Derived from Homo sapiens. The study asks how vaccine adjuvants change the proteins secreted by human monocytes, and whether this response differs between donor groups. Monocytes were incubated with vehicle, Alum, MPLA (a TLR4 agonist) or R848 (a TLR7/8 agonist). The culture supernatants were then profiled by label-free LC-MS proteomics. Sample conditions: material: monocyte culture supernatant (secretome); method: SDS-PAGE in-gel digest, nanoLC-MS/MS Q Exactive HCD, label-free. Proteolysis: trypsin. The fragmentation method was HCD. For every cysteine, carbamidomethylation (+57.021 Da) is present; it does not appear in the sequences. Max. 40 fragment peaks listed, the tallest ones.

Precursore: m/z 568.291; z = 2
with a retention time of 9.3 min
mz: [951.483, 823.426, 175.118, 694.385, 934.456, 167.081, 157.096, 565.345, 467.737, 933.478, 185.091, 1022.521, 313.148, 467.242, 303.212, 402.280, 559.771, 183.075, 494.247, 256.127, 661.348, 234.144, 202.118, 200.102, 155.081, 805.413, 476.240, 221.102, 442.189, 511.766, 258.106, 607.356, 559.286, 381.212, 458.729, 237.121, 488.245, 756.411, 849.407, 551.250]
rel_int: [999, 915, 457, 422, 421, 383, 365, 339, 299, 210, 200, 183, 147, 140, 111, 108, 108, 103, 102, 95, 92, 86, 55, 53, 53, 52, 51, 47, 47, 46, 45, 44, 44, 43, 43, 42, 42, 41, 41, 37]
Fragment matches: y1 = 175.118; y2 = 303.212; y3 = 402.280; y4 = 565.345; y5 = 694.385; y6 = 823.426; y7 = 951.483; y8 = 1022.521; y8++ = 511.766; b2 = 185.091; b3 = 313.148; b4 = 442.189; y6-H2O = 805.413; y7-H2O = 933.478; y7-NH3 = 934.456; y7-H2O++ = 467.242; y7-NH3++ = 467.737; b2-H2O = 167.081; a2 = 157.096; p-H2O++ = 559.286; p-NH3++ = 559.771; int. AQ = 200.102; int. QE = 258.106
Peptide call: [+42.0106]-AAQEEYVKR
P(correct): 99%
Explained intensity: 86%
Precursor neutral mass: 1134.567 Da
Residues the ladder does not order: none